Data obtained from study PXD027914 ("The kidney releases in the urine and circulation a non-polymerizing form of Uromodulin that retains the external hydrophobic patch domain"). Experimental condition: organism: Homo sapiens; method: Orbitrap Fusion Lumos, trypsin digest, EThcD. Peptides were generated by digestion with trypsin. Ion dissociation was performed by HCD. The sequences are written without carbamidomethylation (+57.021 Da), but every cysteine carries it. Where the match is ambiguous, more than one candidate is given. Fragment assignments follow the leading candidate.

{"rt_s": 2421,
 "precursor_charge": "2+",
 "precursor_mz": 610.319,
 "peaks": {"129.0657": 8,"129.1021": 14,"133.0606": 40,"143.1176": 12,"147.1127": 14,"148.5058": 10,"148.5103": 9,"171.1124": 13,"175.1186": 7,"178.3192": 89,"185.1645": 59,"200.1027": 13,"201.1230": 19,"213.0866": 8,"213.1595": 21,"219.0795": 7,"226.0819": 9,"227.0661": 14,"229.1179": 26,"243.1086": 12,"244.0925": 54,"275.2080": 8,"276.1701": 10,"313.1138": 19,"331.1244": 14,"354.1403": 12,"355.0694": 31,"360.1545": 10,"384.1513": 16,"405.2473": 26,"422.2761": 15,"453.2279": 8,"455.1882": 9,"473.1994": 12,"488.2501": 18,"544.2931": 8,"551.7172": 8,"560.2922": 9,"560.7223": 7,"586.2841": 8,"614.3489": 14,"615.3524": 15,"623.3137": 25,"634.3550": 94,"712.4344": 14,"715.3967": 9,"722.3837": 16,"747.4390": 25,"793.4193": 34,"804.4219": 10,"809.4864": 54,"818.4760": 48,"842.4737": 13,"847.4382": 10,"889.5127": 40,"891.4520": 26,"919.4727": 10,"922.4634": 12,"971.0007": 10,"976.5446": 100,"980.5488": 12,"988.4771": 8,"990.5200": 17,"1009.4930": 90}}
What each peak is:
ion	m/z
y(1)	147.11
y(2)	275.21
y(3)	422.28
y(5)	634.36
y(6)	747.44
y(7)	818.48
y(8)	889.51
y(9)	976.54
b(2)	244.09
b(3)	331.12
b(5)	473.20
b(6)	586.28
y(1)-H2O	129.10
y(3)-NH3	405.25
y(10)-NH3²⁺	544.29
b(2)-H2O	226.08
b(2)-NH3	227.07
b(3)-H2O	313.11
b(4)-H2O	384.15
b(5)-H2O	455.19
internal PDF	360.15
internal PDFK	488.25
Potential peptides:
#1 DQSAALPDFKK (firm, 99%)
Modifications: none
Elemental formula: C54H86N14O18
Backbone bonds with an ion: 8 of 10
Neutral mass: 1218.623 Da
Order not fixed by the main ion series: D1-Q2, P7-D8